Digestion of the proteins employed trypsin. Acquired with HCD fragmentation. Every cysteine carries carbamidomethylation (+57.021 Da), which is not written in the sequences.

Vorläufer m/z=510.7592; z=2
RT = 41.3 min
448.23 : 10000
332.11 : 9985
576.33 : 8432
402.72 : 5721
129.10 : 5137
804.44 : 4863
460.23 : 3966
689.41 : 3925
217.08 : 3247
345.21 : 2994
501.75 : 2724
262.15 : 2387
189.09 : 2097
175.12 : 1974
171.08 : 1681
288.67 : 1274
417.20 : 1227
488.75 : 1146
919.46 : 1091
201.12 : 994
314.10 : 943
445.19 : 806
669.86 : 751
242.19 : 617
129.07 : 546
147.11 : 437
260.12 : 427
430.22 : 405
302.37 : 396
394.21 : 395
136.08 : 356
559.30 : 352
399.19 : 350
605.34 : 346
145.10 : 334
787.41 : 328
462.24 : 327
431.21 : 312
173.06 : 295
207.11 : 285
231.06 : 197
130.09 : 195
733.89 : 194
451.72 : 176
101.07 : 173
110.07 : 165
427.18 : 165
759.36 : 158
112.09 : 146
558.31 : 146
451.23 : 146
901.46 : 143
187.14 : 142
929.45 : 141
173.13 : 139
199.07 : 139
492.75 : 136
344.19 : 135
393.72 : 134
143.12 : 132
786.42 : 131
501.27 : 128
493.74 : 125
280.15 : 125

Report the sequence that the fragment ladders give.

At charge 2+, a precursor m/z of 510.7592 gives a neutral mass of 1019.504 Da.

y series, C-terminal end first, starting from the mass of water plus a proton (19.018):
y1 175.12: +156.10 = R
y2 262.15: +87.03 = S
y3 448.23: +186.08 = W
y4 576.33: +128.10 = K
y5 689.41: +113.08 = L/I
y6 804.44: +115.03 = D
y7 919.46: +115.02 = D
Remainder from the last y ion to MH+: 101.05 = T

The b ladder begins at 1.007 (a proton) and is read from the N-terminus:
b2 217.08: +216.07 = a gap, perhaps D + T, or E + S
b3 332.11: +115.03 = D
b4 445.19: +113.08 = L/I
b6 759.36: +314.17 = a gap, perhaps K + W
MH+ minus water minus the last b ion: 243.14 = a gap, perhaps D + K, or R + S

The matched sequence, TDDLKWSR, has a theoretical mass of 1019.504 Da. Caveat: nothing in these steps tells L from I.

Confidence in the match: very strong
Peaks accounted for: 448.23 is y(3); 332.11 is b(3); 576.33 is y(4); 402.72 is y(6)²⁺; 804.44 is y(6); 460.23 is y(7)²⁺; 689.41 is y(5); 217.08 is b(2); 345.21 is y(5)²⁺; 501.75 is parent-H2O²⁺; 262.15 is y(2); 189.09 is a(2); 175.12 is y(1); 288.67 is y(4)²⁺; 417.20 is a(4); 919.46 is y(7); 314.10 is b(3)-H2O; 445.19 is b(4); 242.19 is internal LK; 430.22 is y(3)-H2O; 394.21 is y(6)-NH3²⁺; 559.30 is y(4)-NH3; 787.41 is y(6)-NH3; 231.06 is internal DD; 451.72 is y(7)-NH3²⁺; 427.18 is b(4)-H2O; 759.36 is b(6); 112.09 is R-NH3 immonium; 558.31 is y(4)-H2O; 451.23 is y(7)-H2O²⁺; 901.46 is y(7)-H2O; 199.07 is b(2)-H2O; 393.72 is y(6)-H2O²⁺; 786.42 is y(6)-H2O; 280.15 is y(4)-NH3²⁺